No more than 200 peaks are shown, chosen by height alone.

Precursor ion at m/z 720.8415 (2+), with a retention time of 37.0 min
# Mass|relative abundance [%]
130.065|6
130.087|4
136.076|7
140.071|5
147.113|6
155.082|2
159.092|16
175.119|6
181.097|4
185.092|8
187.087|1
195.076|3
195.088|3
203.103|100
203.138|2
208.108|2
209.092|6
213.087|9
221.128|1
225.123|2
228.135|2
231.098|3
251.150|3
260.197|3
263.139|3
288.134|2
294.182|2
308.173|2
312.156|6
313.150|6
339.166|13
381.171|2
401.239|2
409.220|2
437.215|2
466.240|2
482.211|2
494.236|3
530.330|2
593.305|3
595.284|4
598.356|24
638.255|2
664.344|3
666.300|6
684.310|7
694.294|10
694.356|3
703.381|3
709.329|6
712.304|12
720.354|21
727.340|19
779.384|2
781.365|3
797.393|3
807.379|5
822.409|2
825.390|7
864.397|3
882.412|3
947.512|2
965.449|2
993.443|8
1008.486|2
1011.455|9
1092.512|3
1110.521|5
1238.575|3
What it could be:
  ETWTGHIGEVQPS - 99%
Modifications: none; Chemical formula: C63H93N17O22; Calculated monoisotopic mass: 1439.6681 Da; Mass error: +0.2 ppm; Matched intensity: 54%; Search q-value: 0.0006; From protein: Prothrombin (F2, F7BFJ1); Protein positions: 509-521; Organism: Equus caballus; Measured neutral mass: 1439.668 Da
Annotation: {"203.10": "y2", "231.10": "b2", "712.30": "b6", "825.39": "b7", "882.41": "b8", "1011.46": "b9", "1110.52": "b10", "1238.58": "b11", "185.09": "y2-H2O", "313.15": "y3-H2O", "213.09": "b2-H2O", "694.29": "b6-H2O", "807.38": "b7-H2O", "864.40": "b8-H2O", "993.44": "b9-H2O", "1092.51": "b10-H2O", "684.31": "a6", "797.39": "a7", "195.09": "internal-GH", "228.14": "internal-VQ", "251.15": "internal-HI", "288.13": "internal-TW", "308.17": "internal-GHI", "409.22": "internal-TGHI", "437.22": "internal-HIGE", "482.21": "internal-WTGH", "159.09": "imm(W)"}

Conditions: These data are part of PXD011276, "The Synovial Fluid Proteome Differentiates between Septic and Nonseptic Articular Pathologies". The sample was sourced from Equus caballus. Recorded for this sample: material: synovial fluid; health: osteochondrosis; extract: ProteoMiner low-abundance protein enrichment, on-bead tryptic digest. The proteins were cleaved with trypsin. MS/MS acquired on Q Exactive.